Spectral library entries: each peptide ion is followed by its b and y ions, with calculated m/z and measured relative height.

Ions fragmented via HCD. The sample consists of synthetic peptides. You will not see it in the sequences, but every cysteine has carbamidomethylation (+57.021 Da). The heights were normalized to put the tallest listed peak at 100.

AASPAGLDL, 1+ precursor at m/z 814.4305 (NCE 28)
230.114 (3)[b3] 247.129 (6)[y2] 327.166 (4)[b4] 398.203 (9)[b5]
417.234 (3)[y4] 455.225 (13)[b6] 488.271 (2)[y5] 568.309 (27)[b7]
585.324 (100)[y6] 672.356 (27)[y7] 683.336 (8)[b8]

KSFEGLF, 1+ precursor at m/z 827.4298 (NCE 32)
166.086 (12)[y1] 216.134 (10)[b2] 279.170 (8)[y2] 336.192 (5)[y3]
363.203 (21)[b3] 465.234 (7)[y4] 492.245 (46)[b4] 549.267 (26)[b5]
612.303 (5)[y5] 662.351 (100)[b6]

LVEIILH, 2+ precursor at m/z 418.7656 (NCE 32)
156.077 (100)[y1] 213.160 (24)[b2] 269.161 (54)[y2] 342.202 (14)[b3]
382.245 (18)[y3] 455.286 (7)[b4] 495.329 (10)[y4] 624.372 (28)[y5]
723.440 (7)[y6]

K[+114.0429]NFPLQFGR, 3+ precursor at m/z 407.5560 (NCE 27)
175.119 (11)[y1] 190.108 (3)[y3^2] 232.140 (17)[y2] 252.632 (2)[b3^2]
254.137 (2)[y4^2] 301.158 (8)[b4^2] 357.188 (20)[b2] 357.700 (1)[b5^2]
359.206 (17)[y6^2] 379.209 (83)[y3] 432.740 (3)[y7^2] 504.257 (78)[b3]
507.267 (100)[y4] 601.309 (30)[b4] 620.352 (21)[y5] 714.393 (14)[b5]
717.404 (28)[y6] 842.452 (2)[b6]